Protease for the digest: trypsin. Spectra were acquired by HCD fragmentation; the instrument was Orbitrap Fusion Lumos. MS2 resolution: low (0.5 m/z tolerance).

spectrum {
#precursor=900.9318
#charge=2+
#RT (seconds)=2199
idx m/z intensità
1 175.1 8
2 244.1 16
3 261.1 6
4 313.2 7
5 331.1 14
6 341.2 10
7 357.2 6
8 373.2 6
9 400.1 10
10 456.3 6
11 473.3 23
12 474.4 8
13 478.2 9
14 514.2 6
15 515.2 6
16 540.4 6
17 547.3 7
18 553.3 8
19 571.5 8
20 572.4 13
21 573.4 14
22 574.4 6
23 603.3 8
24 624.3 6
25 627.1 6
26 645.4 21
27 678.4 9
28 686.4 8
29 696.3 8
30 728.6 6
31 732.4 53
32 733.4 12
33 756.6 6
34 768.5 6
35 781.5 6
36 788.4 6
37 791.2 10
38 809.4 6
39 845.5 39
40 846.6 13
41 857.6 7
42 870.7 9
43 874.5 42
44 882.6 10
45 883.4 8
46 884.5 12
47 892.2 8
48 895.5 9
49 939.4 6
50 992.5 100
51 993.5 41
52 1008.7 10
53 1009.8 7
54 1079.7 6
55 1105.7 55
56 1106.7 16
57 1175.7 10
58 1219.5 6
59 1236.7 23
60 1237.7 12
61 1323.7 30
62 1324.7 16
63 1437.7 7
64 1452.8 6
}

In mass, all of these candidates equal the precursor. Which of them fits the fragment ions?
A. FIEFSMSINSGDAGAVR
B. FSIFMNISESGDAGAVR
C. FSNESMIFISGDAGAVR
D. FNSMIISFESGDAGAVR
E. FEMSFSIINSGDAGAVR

C, peptide FSNESMIFISGDAGAVR.

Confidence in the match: confident
Peak annotations:
- y1, 175.1
- b3-18, 331.1
- y5-17, 456.3
- y5, 473.3
- y5 iso1, 474.4
- b4, 478.2
- b5-18, 547.3
- y11(2+), 553.3
- y7, 645.4
- b6-18, 678.4
- b6, 696.3
- y8, 732.4
- y8 iso1, 733.4
- a7, 781.5
- b7, 809.4
- y9, 845.5
- y9 iso1, 846.6
- precursor-18(2+), 892.2
- b8-17, 939.4
- y10, 992.5
- y10 iso1, 993.5
- y11, 1105.7
- y11 iso1, 1106.7
- y12, 1236.7
- y12 iso1, 1237.7
- y13, 1323.7
- y13 iso1, 1324.7
- y14, 1452.8